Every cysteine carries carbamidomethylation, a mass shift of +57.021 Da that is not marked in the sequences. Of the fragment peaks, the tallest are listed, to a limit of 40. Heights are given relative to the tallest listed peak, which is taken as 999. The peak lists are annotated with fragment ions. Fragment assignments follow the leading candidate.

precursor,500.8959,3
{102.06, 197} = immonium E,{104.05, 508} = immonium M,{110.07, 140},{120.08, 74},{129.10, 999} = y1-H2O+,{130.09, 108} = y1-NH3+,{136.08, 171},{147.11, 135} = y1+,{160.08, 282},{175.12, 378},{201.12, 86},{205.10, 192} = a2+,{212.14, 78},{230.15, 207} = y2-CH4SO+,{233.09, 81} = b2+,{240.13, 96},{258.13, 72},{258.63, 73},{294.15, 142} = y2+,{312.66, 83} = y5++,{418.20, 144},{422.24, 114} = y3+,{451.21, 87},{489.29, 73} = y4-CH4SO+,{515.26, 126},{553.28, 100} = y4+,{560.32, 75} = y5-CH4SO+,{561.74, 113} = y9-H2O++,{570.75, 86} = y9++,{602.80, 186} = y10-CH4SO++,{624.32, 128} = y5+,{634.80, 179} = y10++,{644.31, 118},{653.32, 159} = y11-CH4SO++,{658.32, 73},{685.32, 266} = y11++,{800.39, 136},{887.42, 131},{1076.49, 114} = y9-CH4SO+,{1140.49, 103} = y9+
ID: MTKEEEEAMKM(ox)K
Conf.: 0.99
Competing matches: none
Theoretical neutral mass: 1499.6670 Da
Precursor mass error: -0.7 ppm
Intensity explained: 66%
Species: Mus musculus
Neutral mass: 1499.666 Da

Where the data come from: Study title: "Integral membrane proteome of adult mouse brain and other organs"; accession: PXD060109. The sample comes from Mus musculus. Conditions of this sample: genotype: wild type; material: intestine; extract: integral membrane fraction (carbonate-extracted); time: adult. Cleavage enzyme: trypsin.